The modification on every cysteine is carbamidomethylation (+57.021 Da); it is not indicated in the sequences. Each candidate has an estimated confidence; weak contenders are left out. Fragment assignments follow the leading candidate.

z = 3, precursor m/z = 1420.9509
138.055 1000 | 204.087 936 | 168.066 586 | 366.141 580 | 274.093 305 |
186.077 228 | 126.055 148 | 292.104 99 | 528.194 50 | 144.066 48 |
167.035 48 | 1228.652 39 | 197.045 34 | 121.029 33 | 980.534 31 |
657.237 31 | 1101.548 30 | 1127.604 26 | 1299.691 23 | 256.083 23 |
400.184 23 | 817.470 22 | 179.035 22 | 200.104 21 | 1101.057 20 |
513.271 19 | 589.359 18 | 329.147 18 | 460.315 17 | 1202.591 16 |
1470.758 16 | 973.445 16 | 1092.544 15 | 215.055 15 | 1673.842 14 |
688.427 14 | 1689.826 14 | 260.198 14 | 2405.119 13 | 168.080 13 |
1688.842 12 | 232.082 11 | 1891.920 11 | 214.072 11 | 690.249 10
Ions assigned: y2 at 260.198 | y4 at 460.315 | y5 at 589.359 | y6 at 688.427 | y7 at 817.470 | y8 at 980.534 | y9 at 1127.604 | y10 at 1228.652 | y11 at 1299.691 | y13 at 1470.758 | y15 at 1688.842 | b2 at 200.104 | b3 at 329.147 | b4 at 400.184 | b5 at 513.271 | b10 at 973.445 | ox HexNAc fragment at 138.055 | ox HexNAc fragment at 144.066 | ox HexNAc-2H2O at 168.066 | ox HexNAc-H2O at 186.077 | ox HexNAc at 204.087 | ox NeuAc-H2O at 274.093 | ox NeuAc at 292.104 | ox HexHexNAc at 366.141 | ox Hex2HexNAc at 528.194 | ox HexHexNAcNeuAc at 657.237 | Y0²⁺ at 1101.057 | Y1²⁺ at 1202.591
Matches:
#1 AQEALSMGNATFYEVESILK, glycosylated (about 2060 Da of glycan, composition uncertain) | 90%

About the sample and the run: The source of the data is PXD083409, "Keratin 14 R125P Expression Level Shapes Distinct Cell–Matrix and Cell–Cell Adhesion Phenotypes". In terms of species, the sample is from Homo sapiens. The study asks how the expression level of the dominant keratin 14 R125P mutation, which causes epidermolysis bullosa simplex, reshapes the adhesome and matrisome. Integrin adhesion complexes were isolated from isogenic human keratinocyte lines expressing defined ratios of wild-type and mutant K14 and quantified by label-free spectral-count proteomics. Experimental condition: material: integrin adhesion complexes from keratinocytes; time: 72 h culture; extract: DTBP-crosslinked integrin adhesion complex isolation, in-gel trypsin digestion. Proteolytic enzyme: trypsin. Analysis was carried out on Q Exactive HF.